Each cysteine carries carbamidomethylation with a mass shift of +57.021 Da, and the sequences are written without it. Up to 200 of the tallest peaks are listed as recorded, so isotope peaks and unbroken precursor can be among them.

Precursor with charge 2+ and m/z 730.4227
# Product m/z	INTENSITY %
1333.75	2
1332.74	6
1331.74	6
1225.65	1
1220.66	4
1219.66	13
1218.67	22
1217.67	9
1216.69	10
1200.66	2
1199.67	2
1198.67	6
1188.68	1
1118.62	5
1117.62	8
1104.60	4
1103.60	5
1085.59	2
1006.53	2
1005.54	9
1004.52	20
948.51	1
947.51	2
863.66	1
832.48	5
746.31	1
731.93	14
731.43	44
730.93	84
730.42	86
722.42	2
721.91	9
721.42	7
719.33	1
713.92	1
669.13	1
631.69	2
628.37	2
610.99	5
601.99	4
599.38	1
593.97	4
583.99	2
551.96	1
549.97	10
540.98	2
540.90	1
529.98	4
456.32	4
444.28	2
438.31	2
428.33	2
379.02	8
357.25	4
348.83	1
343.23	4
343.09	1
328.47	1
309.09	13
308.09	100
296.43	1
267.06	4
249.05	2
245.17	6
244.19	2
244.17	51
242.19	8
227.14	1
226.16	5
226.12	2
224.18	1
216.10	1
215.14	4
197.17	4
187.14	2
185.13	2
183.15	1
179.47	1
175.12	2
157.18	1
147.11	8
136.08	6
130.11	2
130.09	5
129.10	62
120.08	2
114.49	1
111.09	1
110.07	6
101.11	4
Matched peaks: y1+ +K 147.11 | y2+ +P 244.17 | y3+ +L 357.25 | y4+ +S 444.28 | y8+ 832.48 | y9+ +D 947.51 | y10+ +G 1004.52 | y11+ +I 1117.62 | y12+ +T 1218.67 | y13+ +L 1331.74 | b2+ +KL 242.19 | b3+ +T 343.23 | b4+ +I 456.32 | b6+ +GD 628.37 | b11+ 1103.60 | b12+ +L 1216.69 | y1-H2O+ 129.10 | y1-NH3+ 130.09 | y2-H2O+ 226.16 | y2-NH3+ 227.14 | b2-H2O+ 224.18 | b4-H2O+ 438.31 | b11-H2O+ 1085.59 | b12-H2O+ 1198.67 | a1+ 101.11 | a4+ 428.33 | p-H2O++ 721.42 | p-NH3++ 721.91 | p++ 730.42 | internal-LT-CO 187.14 | internal-LT 215.14 | y1-H2O+ 13C 130.11 | y2+ 13C 245.17 | p-NH3++ 13C 722.42 | p++ 13C 730.93 | p++ 13C2 731.43 | p++ 13C3 731.93 | y9+ 13C 948.51 | y10+ 13C 1005.54 | b11+ 13C 1104.60 | y11+ 13C 1118.62 | b12-H2O+ 13C 1199.67 | y12+ 13C 1219.66 | y12+ 13C2 1220.66 | y13+ 13C 1332.74 | y13+ 13C2 1333.75
Assignment: KLTIGDSSLTSLPK, 99%
Explained intensity: 72% | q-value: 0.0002 | Observed mass: 1458.831 Da

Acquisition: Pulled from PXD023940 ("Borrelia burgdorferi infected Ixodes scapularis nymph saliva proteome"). Experimental condition: organism: Ixodes scapularis; material: saliva. Digestion was done with trypsin. Mass spectrometer used: Q Exactive.